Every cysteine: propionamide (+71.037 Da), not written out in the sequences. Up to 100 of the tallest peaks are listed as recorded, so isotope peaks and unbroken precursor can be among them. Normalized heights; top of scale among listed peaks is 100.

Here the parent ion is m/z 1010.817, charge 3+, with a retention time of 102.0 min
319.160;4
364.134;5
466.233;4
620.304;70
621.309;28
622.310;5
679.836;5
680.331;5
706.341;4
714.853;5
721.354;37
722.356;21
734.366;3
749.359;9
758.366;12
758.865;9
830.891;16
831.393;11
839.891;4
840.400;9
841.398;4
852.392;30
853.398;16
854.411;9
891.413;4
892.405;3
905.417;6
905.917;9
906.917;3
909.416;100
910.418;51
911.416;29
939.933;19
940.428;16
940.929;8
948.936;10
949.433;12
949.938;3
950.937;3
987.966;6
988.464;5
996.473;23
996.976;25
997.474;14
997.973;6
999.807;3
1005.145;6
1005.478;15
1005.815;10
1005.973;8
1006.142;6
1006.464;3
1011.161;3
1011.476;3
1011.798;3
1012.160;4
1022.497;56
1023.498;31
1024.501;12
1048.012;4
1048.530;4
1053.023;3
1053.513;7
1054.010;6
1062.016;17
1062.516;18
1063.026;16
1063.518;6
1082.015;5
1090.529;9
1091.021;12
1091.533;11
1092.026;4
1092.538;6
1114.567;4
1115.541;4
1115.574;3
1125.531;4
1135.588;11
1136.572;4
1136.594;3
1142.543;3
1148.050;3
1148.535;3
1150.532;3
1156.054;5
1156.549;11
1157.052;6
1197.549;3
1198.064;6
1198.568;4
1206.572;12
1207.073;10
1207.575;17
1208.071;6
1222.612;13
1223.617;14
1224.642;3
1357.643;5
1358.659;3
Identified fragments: none
Proposed peptide: none found
Measured neutral mass: 3029.429 Da

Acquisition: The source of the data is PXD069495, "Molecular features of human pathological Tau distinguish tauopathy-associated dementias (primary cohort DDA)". The sample under study is from Homo sapiens. Experimental condition: material: cerebral cortex; clinical group: Alzheimer disease; extract: sarkosyl-insoluble fraction. Protein cleavage by trypsin. Measured on timsTOF Pro.